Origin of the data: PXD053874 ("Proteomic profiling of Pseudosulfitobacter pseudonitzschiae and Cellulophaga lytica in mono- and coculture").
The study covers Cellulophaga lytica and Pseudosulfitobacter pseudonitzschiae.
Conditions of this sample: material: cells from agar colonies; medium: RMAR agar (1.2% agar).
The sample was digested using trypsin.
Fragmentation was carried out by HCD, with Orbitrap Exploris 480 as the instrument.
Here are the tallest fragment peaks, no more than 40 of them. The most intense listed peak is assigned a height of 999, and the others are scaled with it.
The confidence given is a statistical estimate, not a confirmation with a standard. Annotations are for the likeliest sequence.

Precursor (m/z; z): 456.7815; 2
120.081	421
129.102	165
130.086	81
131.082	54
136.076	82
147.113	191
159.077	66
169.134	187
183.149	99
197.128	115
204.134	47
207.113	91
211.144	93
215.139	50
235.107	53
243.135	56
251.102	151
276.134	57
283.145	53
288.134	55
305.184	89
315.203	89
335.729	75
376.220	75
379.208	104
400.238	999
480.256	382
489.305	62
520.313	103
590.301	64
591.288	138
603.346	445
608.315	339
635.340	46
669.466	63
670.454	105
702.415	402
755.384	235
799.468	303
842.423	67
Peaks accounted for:
- y1 +K, 147.113
- y2 +G, 204.134
- y3 +T, 305.184
- y4 +A, 376.220
- y5 +L, 489.305
- y6 +N, 603.346
- y7 +V, 702.415
- y8 +P, 799.468
- y8²⁺, 400.238
- b2 +LP, 211.144
- y1-H2O, 129.102
- y1-NH3, 130.086
- b5-NH3, 520.313
- a2, 183.149
- TG-CO internal, 131.082
- TG internal, 159.077
- PV-CO internal, 169.134
- PV internal, 197.128
ID: LPVNLATGK
ID confidence: 0.99
Chemical formula: C41H73N11O12 | Calculated monoisotopic mass: 911.5440 Da | Mass error: +4.8 ppm | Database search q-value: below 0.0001